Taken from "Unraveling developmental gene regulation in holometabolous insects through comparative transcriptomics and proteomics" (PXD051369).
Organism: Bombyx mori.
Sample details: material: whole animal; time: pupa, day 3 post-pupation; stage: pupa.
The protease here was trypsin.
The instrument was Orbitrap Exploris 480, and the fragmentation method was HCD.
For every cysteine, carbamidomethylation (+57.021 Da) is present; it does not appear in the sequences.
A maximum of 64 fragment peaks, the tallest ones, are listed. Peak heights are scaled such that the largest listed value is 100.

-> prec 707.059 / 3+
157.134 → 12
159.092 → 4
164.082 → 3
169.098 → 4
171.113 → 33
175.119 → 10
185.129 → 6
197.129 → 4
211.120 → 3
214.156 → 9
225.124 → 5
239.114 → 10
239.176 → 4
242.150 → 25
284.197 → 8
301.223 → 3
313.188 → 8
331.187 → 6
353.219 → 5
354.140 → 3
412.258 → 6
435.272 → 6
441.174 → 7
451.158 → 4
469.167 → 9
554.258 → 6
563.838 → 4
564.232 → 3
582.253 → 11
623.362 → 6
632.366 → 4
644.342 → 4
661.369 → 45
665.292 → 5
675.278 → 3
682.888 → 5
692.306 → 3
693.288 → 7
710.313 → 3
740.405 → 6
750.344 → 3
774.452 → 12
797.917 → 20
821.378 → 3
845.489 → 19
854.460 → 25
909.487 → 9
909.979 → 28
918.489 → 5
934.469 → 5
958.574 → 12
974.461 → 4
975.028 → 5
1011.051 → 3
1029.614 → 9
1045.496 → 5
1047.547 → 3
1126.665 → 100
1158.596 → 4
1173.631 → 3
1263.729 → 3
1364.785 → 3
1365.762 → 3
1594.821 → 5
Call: VAIQLN[Deamidated]DTHPALAIPEFLR 99%
PTMs: deamidation on N6 | Molecular formula: C97H155N25O28 | Theoretical neutral mass: 2118.1473 Da | Share of listed intensity explained: 82% | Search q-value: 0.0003 | Protein: Alpha-1,4 glucan phosphorylase (100144545, B2CMB5) | Protein's organism: Bombyx mori | Precursor neutral mass: 2118.155 Da | Residues the ladder does not order: V1-A2, P15-E16, F17-L18
Ion assignments:
175.12,y_1+
435.27,y_3+
661.37,y_5+
331.19,y_5++
774.45,y_6+
845.49,y_7+
958.57,y_8+
1029.61,y_9+
1126.67,y_10+
563.84,y_10++
1263.73,y_11+
632.37,y_11++
1364.79,y_12+
682.89,y_12++
740.41,y_13++
1594.82,y_14+
797.92,y_14++
854.46,y_15++
918.49,y_16++
975.03,y_17++
171.11,b_2+
284.20,b_3+
412.26,b_4+
644.34,y_5-NH3+
623.36,y_11-H2O++
909.49,y_16-H2O++
909.98,y_16-NH3++
157.13,int. AI-CO
169.10,int. PA
185.13,int. AI
211.12,int. TH-CO
214.16,int. IQ-CO
239.11,int. TH
242.15,int. IQ
313.19,int. AIQ
353.22,int. PALA
354.14,int. DTH
469.17,int. N[Deamidated]DTH